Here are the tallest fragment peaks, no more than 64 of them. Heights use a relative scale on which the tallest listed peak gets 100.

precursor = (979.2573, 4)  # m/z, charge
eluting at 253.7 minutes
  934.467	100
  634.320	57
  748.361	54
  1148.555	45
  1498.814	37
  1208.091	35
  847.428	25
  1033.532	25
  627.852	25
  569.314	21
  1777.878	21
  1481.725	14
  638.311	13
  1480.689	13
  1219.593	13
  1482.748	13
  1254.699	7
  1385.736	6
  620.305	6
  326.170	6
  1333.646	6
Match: ANKLQDTALSLVMLPLDGPGTPTVFNADVSVNPASTMK picked at isotope +1
ID confidence: fairly high, 90%
Modifications: none
Formula: C171H282N44O56S2
Share of listed intensity explained: 92%
Backbone bonds with an ion: 13 of 37
Measured neutral mass: 3913.000 Da (M+1 peak)
Residues the ladder does not order: A1-V12, P15-T21, P22-V24, P33-K38
Matched peaks: {"634.320": "y6", "748.361": "y7", "847.428": "y8", "934.467": "y9", "1033.532": "y10", "1148.555": "y11", "1219.593": "y12", "1333.646": "y13", "1480.689": "y14", "1777.878": "y17", "1208.091": "y24 2+", "1254.699": "b12", "627.852": "b12 2+", "1385.736": "b13", "1498.814": "b14", "569.314": "b11-H2O 2+", "326.170": "int PLD"}

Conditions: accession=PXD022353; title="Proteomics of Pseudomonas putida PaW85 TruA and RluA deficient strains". The origin of the sample is Pseudomonas putida KT2440. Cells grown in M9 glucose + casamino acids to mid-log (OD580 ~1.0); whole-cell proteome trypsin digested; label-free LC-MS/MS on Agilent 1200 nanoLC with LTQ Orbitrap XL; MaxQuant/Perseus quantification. Conditions of this sample: strain: PaW85 (KT2440 isogenic); material: whole cells; genotype: rluA deletion; medium: M9 glucose + casamino acids; time: mid-log phase. The peptides result from digestion with trypsin. Which instrument? LTQ Orbitrap XL.